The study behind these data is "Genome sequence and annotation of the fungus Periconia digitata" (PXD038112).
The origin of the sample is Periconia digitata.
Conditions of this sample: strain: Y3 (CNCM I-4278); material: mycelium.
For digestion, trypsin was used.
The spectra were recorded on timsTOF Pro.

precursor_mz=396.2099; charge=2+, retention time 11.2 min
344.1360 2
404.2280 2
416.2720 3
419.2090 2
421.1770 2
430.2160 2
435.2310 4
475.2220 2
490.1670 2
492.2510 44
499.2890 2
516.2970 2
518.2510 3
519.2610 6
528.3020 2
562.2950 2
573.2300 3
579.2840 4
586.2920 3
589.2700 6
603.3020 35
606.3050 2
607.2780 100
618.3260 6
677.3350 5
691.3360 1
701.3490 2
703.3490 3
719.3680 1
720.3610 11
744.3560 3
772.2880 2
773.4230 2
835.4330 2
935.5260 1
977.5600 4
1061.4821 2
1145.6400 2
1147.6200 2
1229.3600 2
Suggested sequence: ALDGPYR (prob. 90%)
Molecular formula: C35H54N10O11; Calculated monoisotopic mass: 790.3974 Da; Error: +10.0 ppm; Protein match: BAR domain-containing protein (PDIGIT_LOCUS6336, A0A9W4UFD5); Residues: 105-111; Organism: Periconia digitata; Measured neutral mass: 790.405 Da; Order not shown by the fragments: P5-R7
What each peak is: [(435.23, "y3"), (475.22, "y4-NH3"), (492.25, "y4"), (589.27, "y5-H2O"), (607.28, "y5"), (703.35, "y6-NH3"), (720.36, "y6")]